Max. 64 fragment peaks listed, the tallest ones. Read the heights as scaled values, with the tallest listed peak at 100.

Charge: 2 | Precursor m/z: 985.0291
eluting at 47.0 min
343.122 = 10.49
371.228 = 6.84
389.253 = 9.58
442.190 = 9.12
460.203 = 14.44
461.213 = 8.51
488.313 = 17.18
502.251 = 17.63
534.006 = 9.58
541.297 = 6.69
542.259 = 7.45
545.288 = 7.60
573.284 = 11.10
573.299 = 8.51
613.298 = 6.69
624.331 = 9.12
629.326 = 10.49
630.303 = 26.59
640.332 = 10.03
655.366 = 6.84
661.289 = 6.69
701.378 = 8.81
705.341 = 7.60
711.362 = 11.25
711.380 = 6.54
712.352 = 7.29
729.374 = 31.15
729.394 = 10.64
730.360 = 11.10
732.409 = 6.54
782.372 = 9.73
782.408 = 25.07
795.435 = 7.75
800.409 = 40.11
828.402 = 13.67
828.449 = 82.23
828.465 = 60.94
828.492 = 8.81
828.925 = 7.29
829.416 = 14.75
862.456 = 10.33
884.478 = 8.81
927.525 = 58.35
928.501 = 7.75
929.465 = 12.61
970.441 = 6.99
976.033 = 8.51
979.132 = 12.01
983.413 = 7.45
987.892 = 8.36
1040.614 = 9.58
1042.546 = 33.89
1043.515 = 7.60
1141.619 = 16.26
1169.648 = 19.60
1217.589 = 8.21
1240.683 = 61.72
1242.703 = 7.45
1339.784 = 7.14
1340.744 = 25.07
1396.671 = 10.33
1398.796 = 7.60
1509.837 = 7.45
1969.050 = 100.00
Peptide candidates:
#1 ASVSDIGVAEIVPGDAVLTR | near certain
Molecular formula: C85H145N23O30 | Error: -4.6 ppm | Explained intensity: 58% | Bond coverage: 10 of 19 | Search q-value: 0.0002 | Source protein: Phenylalanine-4-hydroxylase (phhA, Q9A7V7) | Species: Caulobacter vibrioides | Peptide ends: one end was not made by the enzyme | Residues whose order the peaks leave open: A1-D5, P13-A16, L18-R20
Marked peaks: 389.25 = y3 | 442.19 = b5-H2O | 460.20 = b5 | 488.31 = y4 | 545.29 = a6 | 573.28 = b6 | 630.30 = b7 | 701.38 = a8 | 711.36 = b8-H2O | 729.37 = b8 | 782.41 = b9-H2O | 800.41 = b9 | 828.47 = y8 | 927.53 = y9 | 929.47 = b10 | 976.03 = p-H2O^2 | 1040.61 = y10 | 1042.55 = b11 | 1141.62 = b12 | 1169.65 = y11 | 1240.68 = y12 | 1339.78 = y13 | 1509.84 = y15 | 1969.05 = p

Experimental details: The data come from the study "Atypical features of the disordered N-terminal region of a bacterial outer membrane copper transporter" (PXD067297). Derived from Caulobacter vibrioides NA1000. Sample conditions: strain: NA1000; medium: PYE. Digest: trypsin. MS/MS acquired on timsTOF Pro.